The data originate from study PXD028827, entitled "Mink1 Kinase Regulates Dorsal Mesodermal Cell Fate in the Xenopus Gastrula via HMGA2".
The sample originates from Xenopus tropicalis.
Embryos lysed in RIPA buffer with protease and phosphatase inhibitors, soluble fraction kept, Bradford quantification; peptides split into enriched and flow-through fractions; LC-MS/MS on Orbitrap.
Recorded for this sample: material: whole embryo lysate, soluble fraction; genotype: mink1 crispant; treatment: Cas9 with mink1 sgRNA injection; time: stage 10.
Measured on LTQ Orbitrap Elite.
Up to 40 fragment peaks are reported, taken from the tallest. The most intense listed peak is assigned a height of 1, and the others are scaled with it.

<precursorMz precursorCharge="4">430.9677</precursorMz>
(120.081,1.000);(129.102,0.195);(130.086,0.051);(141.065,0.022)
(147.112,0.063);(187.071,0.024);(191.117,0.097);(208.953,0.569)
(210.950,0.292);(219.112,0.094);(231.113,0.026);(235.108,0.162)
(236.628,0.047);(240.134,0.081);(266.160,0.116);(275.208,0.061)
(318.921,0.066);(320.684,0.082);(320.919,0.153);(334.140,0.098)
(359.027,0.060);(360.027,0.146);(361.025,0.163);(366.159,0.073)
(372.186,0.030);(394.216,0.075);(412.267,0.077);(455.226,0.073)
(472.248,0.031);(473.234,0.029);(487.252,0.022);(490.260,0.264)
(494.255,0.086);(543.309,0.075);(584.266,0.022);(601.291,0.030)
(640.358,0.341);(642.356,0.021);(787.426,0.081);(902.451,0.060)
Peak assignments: 147.112 = y(1) +K; 275.208 = y(2) +K; 412.267 = y(3) +H; 543.309 = y(4) +M; 640.358 = y(5) +P; 320.684 = y(5) 2+; 787.426 = y(6) +F; 394.216 = y(6) 2+; 902.451 = y(7) +D; 487.252 = y(8) 2+ +A; 372.186 = b(3) +KQN(+0.98); 473.234 = b(4) +T; 601.291 = b(5) +Q; 129.102 = y(1)-H2O; 130.086 = y(1)-NH3; 240.134 = b(2)-NH3; 120.081 = b(2)-H2O 2+; 455.226 = b(4)-H2O; 584.266 = b(5)-NH3; 187.071 = int(AD); 191.117 = int(FA-CO); 219.112 = int(FA); 266.160 = int(HK); 334.140 = int(FAD); 366.159 = int(PMH); 494.255 = int(PMHK)
Candidates:
* KQN(+0.98)TQFADFPMHKK 70%
* KQ(+0.98)NTQFADFPMHKK 20%
* KQNTQ(+0.98)FADFPMHKK 5%
The doubt is over which residue is modified.
Observed mass: 1719.842 Da